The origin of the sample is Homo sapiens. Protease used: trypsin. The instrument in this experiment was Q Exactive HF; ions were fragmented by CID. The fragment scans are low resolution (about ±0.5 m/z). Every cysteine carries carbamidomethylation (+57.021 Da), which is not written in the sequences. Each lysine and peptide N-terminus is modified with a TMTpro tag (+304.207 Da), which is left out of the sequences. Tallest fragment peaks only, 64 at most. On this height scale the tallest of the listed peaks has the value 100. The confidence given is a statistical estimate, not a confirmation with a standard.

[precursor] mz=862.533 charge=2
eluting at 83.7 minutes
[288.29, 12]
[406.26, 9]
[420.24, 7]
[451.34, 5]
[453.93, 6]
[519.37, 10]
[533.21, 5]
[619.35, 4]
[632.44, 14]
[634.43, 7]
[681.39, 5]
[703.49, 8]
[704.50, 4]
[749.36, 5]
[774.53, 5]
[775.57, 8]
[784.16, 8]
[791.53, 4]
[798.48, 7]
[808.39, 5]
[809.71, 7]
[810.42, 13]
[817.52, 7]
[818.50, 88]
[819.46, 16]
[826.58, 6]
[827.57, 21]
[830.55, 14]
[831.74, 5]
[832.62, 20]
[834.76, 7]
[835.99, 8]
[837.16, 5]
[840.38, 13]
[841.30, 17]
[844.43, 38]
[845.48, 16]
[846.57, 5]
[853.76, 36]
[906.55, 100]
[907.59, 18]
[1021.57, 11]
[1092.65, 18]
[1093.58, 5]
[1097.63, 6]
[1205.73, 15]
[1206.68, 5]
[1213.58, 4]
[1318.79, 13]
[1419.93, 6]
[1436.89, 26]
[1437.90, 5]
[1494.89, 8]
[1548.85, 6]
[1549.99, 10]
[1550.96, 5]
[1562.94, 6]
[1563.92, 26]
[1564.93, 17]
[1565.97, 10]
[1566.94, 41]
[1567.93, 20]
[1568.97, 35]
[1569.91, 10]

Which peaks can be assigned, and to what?
288.29 y2 +IR, 906.55 y5 +KGE, 453.93 y5^2, 1021.57 y6 +D, 1092.65 y7 +A, 1205.73 y8 +L, 1318.79 y9 +L, 406.26 b1 +T, 519.37 b2 +L, 632.44 b3 +L, 703.49 b4 +A, 818.50 b5 +D, 1436.89 b8 +KGE, 1549.99 b9 +I, 775.57 b9^2, 1419.93 b8-17, 853.76 precursor-18^2, 704.50 b4 M+1, 819.46 b5 M+1, 907.59 y5 M+1, 1093.58 y7 M+1, 1206.68 y8 M+1, 1437.90 b8 M+1, 1550.96 b9 M+1

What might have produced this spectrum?
#1 TLLADKGEIR (99%)

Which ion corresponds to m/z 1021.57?
The m/z 1021.57 peak is y6, meaning the last 6 residues (DKGEIR), charge 1+.

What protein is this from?
Metastasis-associated protein MTA1 (MTA1, Q13330), residues 159 to 168; the same sequence is also encoded elsewhere (other genes: 1).

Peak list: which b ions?
b1, b2, b3, b4, b5, b8 and b9.

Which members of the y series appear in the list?
y2, y5, y6, y7, y8 and y9.